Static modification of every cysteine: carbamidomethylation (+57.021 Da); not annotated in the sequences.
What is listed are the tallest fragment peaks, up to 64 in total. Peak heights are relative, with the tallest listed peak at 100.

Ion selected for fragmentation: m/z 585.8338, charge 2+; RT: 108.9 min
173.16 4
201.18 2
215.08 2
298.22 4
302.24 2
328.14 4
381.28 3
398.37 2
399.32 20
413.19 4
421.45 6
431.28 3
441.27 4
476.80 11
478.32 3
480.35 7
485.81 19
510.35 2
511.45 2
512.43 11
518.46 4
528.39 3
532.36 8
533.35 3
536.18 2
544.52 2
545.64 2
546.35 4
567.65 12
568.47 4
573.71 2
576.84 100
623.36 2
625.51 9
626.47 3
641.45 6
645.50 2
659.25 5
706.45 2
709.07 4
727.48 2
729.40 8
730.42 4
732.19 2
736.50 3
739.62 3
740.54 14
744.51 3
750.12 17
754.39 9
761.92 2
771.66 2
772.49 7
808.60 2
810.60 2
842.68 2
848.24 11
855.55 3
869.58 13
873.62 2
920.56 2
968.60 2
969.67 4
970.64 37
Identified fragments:
  298.22 y_2 +LR[Label:13C(6)15N(4)]
  399.32 y_3 +T
  512.43 y_4 +L
  625.51 y_5 +L
  740.54 y_6 +D
  869.58 y_7 +E
  970.64 y_8 +T
  485.81 y_8++
  201.18 b_2 +SL
  302.24 b_3 +T
  431.28 b_4 +E
  546.35 b_5 +D
  772.49 b_7 +LL
  873.62 b_8 +T
  381.28 y_3-H2O
  476.80 y_8-H2O++
  413.19 b_4-H2O
  528.39 b_5-H2O
  641.45 b_6-H2O
  754.39 b_7-H2O
  855.55 b_8-H2O
  968.60 b_9-H2O
  173.16 a_2
  744.51 a_7
  576.84 precursor-H2O++
  626.47 y_5 isotope
Best match: SLTEDLLTLR[Label:13C(6)15N(4)], firm
Monoisotopic mass: 1169.6531 Da; Bond coverage: 7 of 9; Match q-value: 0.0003; Species: Staphylococcus aureus; Measured neutral mass: 1169.653 Da; Order not fixed by the main ion series: S1-L2, L9-R10

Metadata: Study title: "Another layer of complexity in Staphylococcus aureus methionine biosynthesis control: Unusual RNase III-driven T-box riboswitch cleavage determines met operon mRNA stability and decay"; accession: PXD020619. The biological source of the sample is Staphylococcus aureus subsp. aureus str. Newman. Enzyme used for proteolysis: trypsin. The experiment used CID for fragmentation. Expect fragment mass errors of up to 0.5 m/z.